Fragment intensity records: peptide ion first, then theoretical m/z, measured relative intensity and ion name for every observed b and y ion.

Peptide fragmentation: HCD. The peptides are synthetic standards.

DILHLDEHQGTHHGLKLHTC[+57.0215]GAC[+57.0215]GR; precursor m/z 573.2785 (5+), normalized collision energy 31
175.119	33	y1
229.118	87	b2
342.202	13	b3
391.158	14	y7(2+)
392.171	14	y3
443.889	13	y12(3+)
479.261	34	b4
487.241	15	b8(2+)
489.575	81	y13(3+)
516.229	13	y9(2+)
520.230	68	y5
535.261	69	y14(3+)
551.270	30	b9(2+)
580.277	19	y10(2+)
587.951	46	y16(3+)
630.304	17	b11(2+)
630.637	21	y17(3+)
636.819	18	y11(2+)
665.329	100	y12(2+)
676.323	48	y18(3+)
680.260	43	y6
698.834	17	b12(2+)
707.372	56	b6
719.338	15	y19(3+)
733.859	47	y13(2+)
757.680	31	y20(3+)
781.308	49	y7
795.375	76	y21(3+)
802.388	29	y14(2+)
836.415	28	b7
852.912	15	y15(2+)
973.474	17	b8

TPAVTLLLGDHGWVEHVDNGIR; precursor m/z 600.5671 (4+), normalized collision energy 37
175.119	70	y1
199.108	69	b2
270.145	61	b3
288.203	11	y2
345.224	25	y3
369.213	20	b4
405.714	34	y7(2+)
459.267	98	y4
568.613	24	y15(3+)
574.294	89	y5
576.302	13	b16(3+)
606.308	10	y16(3+)
641.320	33	y11(2+)
673.363	78	y6
709.850	74	y12(2+)
742.383	12	b21(3+)
795.874	60	y14(2+)
810.422	62	y7
852.416	100	y15(2+)
908.958	35	y16(2+)
939.464	50	y8
965.500	16	y17(2+)
1038.533	40	y9
1224.612	13	y10
1281.633	40	y11

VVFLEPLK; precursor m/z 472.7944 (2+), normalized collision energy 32
147.113	11	y1
199.144	33	b2
260.197	5	y2
346.213	3	b3
357.250	95	y3
373.726	2	y6(2+)
423.260	1	y7(2+)
486.292	14	y4
599.376	20	y5
746.445	100	y6
845.513	15	y7